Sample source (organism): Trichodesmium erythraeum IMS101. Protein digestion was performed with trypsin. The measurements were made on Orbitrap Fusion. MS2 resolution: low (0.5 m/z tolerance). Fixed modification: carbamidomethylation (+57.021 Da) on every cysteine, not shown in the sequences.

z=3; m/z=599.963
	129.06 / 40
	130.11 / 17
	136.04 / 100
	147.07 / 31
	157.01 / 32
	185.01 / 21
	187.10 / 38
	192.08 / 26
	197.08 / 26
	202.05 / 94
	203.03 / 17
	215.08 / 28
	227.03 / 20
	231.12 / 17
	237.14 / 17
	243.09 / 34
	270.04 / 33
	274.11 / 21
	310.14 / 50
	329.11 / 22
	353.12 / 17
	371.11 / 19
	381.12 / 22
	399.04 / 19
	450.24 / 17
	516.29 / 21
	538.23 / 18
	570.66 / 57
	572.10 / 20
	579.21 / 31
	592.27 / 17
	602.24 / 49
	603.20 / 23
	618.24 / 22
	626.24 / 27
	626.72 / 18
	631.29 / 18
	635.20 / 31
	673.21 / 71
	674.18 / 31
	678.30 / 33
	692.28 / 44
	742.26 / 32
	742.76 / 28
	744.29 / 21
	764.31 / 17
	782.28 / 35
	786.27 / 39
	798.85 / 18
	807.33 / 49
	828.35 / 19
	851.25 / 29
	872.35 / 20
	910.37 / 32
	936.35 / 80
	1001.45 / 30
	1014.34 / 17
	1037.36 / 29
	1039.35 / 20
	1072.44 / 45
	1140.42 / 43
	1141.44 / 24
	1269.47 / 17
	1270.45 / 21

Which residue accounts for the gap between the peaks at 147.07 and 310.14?
Gap 163.07: tyrosine (Y), residue mass 163.06.

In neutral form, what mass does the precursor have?
Applying (m/z − 1.00728) × 3 yields 1796.867 Da.

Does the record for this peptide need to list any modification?
None to report.

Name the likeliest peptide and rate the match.
SNLTIETEKEDEVYK
Match confidence: 99%
Close rivals: none found

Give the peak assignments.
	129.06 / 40 y1-H2O
	130.11 / 17 unknown
	136.04 / 100 immonium Y
	147.07 / 31 y1
	157.01 / 32 unknown
	185.01 / 21 b2-NH3
	187.10 / 38 unknown
	192.08 / 26 unknown
	197.08 / 26 unknown
	202.05 / 94 b2
	203.03 / 17 unknown
	215.08 / 28 unknown
	227.03 / 20 unknown
	231.12 / 17 unknown
	237.14 / 17 unknown
	243.09 / 34 unknown
	270.04 / 33 unknown
	274.11 / 21 unknown
	310.14 / 50 y2
	329.11 / 22 unknown
	353.12 / 17 unknown
	371.11 / 19 b7-H2O^2
	381.12 / 22 y9^3
	399.04 / 19 b4-NH3
	450.24 / 17 unknown
	516.29 / 21 unknown
	538.23 / 18 y4
	570.66 / 57 y9^2
	572.10 / 20 unknown
	579.21 / 31 unknown
	592.27 / 17 unknown
	602.24 / 49 unknown
	603.20 / 23 unknown
	618.24 / 22 unknown
	626.24 / 27 y10-H2O^2
	626.72 / 18 unknown
	631.29 / 18 b11^2
	635.20 / 31 y10^2
	673.21 / 71 unknown
	674.18 / 31 unknown
	678.30 / 33 unknown
	692.28 / 44 y11^2
	742.26 / 32 y12^2
	742.76 / 28 unknown
	744.29 / 21 unknown
	764.31 / 17 y6-H2O
	782.28 / 35 y6
	786.27 / 39 unknown
	798.85 / 18 y13^2
	807.33 / 49 unknown
	828.35 / 19 unknown
	851.25 / 29 unknown
	872.35 / 20 unknown
	910.37 / 32 y7
	936.35 / 80 unknown
	1001.45 / 30 unknown
	1014.34 / 17 unknown
	1037.36 / 29 unknown
	1039.35 / 20 y8
	1072.44 / 45 unknown
	1140.42 / 43 y9
	1141.44 / 24 y9 isotope
	1269.47 / 17 y10
	1270.45 / 21 unknown

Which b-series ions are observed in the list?
b2 and b11.

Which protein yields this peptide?
Ferredoxin (2Fe-2S) (Tery_4539, Q10W55), residues 91 to 105.